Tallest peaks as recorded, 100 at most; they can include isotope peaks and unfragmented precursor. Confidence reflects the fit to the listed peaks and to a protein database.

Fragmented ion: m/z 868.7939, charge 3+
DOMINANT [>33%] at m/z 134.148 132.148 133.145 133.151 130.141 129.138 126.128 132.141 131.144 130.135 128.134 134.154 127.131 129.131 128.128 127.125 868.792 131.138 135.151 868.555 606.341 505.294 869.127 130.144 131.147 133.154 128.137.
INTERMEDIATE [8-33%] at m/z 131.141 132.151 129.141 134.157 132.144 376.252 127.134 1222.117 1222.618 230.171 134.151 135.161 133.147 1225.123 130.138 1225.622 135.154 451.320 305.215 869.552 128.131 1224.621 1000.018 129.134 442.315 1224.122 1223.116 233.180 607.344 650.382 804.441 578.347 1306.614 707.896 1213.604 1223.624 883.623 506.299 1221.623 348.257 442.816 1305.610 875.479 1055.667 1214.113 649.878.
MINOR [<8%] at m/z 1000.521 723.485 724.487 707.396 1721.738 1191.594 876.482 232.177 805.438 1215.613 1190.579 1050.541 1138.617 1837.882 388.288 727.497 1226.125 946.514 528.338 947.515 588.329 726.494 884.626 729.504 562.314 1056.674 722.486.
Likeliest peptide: [TMTpro]-AETPTAAEDDNEGDK[TMTpro]K[TMTpro] with an M+1 precursor 0.90
Chemical formula: C91[13C]21H182N22[15N]6O41
Intensity explained: 81%
Bond coverage: 11 of 15
Measured neutral mass: 2603.360 Da (M+1 peak)
Order not fixed by the main ion series: P4-T5, E8-D9, N11-E12, G13-D14
What each peak is: {"126.128": "reporter", "127.125": "reporter", "127.131": "reporter", "127.134": "reporter", "128.128": "reporter", "128.131": "reporter", "128.134": "reporter", "128.137": "reporter", "129.131": "reporter", "129.134": "reporter", "129.138": "reporter", "129.141": "reporter", "130.135": "reporter", "130.138": "reporter", "130.141": "reporter", "130.144": "reporter", "131.138": "reporter", "131.141": "reporter", "131.144": "reporter", "131.147": "reporter", "132.141": "reporter", "132.144": "reporter", "132.148": "reporter", "132.151": "reporter", "133.145": "reporter", "133.147": "reporter", "133.151": "reporter", "133.154": "reporter", "134.148": "reporter", "134.151": "reporter", "134.154": "reporter", "134.157": "reporter", "135.151": "reporter", "135.154": "reporter", "135.161": "reporter", "305.215": "intact tag", "348.257": "a1", "376.252": "b1", "442.315": "y2^2", "442.816": "y2^2 13C", "451.320": "y1", "505.294": "b2", "506.299": "b2 13C", "528.338": "y4^2", "578.347": "a3", "588.329": "b3-18", "606.341": "b3", "607.344": "b3 13C", "649.878": "y6^2", "650.382": "y6^2 13C", "707.396": "y7^2", "707.896": "y7^2 13C", "804.441": "b5", "805.438": "b5 13C", "875.479": "b6", "876.482": "b6 13C", "883.623": "y2", "884.626": "y2 13C", "946.514": "b7", "947.515": "b7 13C", "1055.667": "y4", "1056.674": "y4 13C", "1190.579": "b9", "1305.610": "b10", "1306.614": "b10 13C"}

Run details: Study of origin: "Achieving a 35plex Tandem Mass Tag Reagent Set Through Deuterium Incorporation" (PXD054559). The material is from Homo sapiens. Proteins were subjected to digestion with trypsin. Note that fragmentation was by HCD.